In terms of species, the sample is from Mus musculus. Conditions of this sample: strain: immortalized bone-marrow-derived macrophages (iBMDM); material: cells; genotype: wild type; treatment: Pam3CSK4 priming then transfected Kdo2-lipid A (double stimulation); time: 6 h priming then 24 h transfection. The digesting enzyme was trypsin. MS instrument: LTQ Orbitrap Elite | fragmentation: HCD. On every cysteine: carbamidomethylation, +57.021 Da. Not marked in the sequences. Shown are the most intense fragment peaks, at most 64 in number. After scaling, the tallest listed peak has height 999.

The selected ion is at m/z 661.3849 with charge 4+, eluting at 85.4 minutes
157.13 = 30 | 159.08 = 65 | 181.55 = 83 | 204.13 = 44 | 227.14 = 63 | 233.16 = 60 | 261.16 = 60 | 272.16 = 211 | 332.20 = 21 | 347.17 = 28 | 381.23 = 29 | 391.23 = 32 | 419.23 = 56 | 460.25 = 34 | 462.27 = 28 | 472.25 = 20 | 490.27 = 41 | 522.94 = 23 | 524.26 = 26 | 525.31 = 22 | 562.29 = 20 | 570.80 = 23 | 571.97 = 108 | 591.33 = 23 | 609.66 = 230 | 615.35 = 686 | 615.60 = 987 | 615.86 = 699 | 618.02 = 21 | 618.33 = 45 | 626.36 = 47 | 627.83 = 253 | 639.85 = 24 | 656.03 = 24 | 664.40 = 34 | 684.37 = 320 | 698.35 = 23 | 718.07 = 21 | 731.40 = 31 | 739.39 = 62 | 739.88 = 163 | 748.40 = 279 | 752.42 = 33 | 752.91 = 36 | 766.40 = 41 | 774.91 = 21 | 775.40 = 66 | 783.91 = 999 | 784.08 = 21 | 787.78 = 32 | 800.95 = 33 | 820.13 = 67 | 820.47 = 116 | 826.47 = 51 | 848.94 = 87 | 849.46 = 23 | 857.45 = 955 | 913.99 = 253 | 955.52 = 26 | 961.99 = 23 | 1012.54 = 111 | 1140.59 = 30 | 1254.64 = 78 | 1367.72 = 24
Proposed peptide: ALPPLSVLGPPPPKPNRPPNVDLTR (fairly confident, 90%)
Mods: none
Molecular formula: C121H200N34O32
Monoisotopic mass: 2641.5068 Da
Explained intensity: 33%
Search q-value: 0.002
Protein match: FYN-binding protein 1 (Fyb1, O35601)
Protein's organism: Mus musculus
Precursor neutral mass: 2641.510 Da
Interpreted peaks:
| m/z | ion |
|---|---|
| 157.13 | a2 |
| 615.35 | y23++++ |
| 615.60 | y23++++ 13C |
| 615.86 | y23++++ 13C2 |
| 618.02 | y17+++ |
| 639.85 | y11++ |
| 752.42 | y13++ |
| 787.78 | y22+++ |
| 800.95 | y14++ |
| 820.13 | y23+++ |
| 820.47 | y23+++ 13C |
| 849.46 | y15++ |